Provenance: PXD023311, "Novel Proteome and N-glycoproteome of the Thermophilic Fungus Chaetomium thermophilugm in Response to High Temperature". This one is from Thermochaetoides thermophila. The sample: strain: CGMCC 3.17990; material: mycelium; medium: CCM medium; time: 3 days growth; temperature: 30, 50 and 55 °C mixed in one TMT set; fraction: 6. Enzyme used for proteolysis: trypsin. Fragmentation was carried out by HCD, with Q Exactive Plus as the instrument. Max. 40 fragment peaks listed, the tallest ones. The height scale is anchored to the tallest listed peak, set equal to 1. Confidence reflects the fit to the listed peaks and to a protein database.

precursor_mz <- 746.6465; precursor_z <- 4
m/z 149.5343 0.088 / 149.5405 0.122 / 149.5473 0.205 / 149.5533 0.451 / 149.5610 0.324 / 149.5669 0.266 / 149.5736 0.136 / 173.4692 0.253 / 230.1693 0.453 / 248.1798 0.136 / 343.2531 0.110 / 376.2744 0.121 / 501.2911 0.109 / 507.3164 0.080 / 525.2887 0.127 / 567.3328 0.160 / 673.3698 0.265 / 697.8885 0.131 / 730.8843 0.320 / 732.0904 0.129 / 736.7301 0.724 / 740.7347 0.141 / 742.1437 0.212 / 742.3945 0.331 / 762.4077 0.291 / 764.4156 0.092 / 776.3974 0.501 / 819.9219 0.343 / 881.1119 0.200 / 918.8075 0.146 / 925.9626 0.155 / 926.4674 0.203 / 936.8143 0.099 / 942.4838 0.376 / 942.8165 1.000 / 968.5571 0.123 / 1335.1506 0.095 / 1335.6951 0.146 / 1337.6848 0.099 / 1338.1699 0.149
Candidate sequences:
1) (+229.16)-LSGSSDK(+229.16)PDDEGSK(+229.16)EQEMK(+229.16), firm
Mods: a TMT 6/10/11-plex tag on the N-terminus, a TMT 6/10/11-plex tag on K7, a TMT 6/10/11-plex tag on K14 and a TMT 6/10/11-plex tag on K19
Elemental formula: C114[13C]16H215N27[15N]4O45S
Monoisotopic mass: 2982.5627 Da
Precursor error: -2.0 ppm
Intensity explained: 50%
Bond coverage: 9 of 18
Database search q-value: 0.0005
Order not fixed by the main ion series: S2-D6, P8-D9, G12-E15, Q16-E17
Matched peaks: 376.27 (y1), 507.32 (y2), 764.42 (y4), 697.89 (y8²⁺), 762.41 (y9²⁺), 819.92 (y10²⁺), 925.96 (y12²⁺), 736.73 (y13³⁺), 881.11 (y18³⁺), 343.25 (b1), 776.40 (b6), 567.33 (b7²⁺), 673.37 (b9²⁺), 730.88 (b10²⁺), 742.14 (parent-H2O⁴⁺), 742.39 (parent-NH3⁴⁺), 230.17 (whole tag), 926.47 (y12²⁺+i)